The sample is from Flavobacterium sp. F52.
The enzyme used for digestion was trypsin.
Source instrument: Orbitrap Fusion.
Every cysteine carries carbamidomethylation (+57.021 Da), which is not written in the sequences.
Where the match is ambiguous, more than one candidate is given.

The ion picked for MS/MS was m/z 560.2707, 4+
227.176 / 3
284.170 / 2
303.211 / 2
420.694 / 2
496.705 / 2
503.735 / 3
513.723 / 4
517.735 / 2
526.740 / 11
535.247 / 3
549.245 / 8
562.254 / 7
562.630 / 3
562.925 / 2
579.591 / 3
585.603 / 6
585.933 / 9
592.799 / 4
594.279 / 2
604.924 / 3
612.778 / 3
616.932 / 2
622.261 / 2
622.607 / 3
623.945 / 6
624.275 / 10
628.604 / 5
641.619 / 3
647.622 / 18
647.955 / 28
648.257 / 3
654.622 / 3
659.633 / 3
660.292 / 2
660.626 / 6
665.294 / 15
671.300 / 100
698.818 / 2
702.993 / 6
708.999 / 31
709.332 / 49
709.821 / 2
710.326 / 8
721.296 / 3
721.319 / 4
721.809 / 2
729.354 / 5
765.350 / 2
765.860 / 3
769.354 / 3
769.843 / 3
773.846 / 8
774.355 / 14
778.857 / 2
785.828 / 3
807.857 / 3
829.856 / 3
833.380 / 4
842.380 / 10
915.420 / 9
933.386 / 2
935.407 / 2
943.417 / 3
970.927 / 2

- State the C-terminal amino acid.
  Lysine (K).

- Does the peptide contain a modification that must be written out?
  No, there is none to report.

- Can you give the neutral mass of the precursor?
  Computed: 2237.054 Da. Method: (m/z − 1.00728) × 4.

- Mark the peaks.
  227.176 is b2, 284.170 is y2, 420.694 is y8-H2O++, 517.735 is y10-H2O++, 526.740 is y10++, 562.254 is y11++, 585.603 is y18+++, 585.933 is y18+++ M+1, 612.778 is y12++, 623.945 is y19+++, 624.275 is y19+++ M+1, 647.622 is y20+++, 647.955 is y20+++ M+1, 671.300 is y21+++, 708.999 is y22+++, 709.332 is y22+++ M+1, 709.821 is y14++, 729.354 is y7, 765.350 is y16-NH3++, 773.846 is y16++, 833.380 is y17-H2O++, 842.380 is y17++, 915.420 is y9, 935.407 is y19++, 970.927 is y20++

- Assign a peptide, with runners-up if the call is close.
  ILAADAHGAHGTAHGESAEASHK
Certainty: 0.99

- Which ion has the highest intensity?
  The ion y21+++ accounts for m/z 671.300: the last 21 residues (AADAHGAHGTAHGESAEASHK), charge 3+.

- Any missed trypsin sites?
  No missed sites.

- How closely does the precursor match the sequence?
  Calculated m/z 560.2716 implies an error of -1.6 ppm.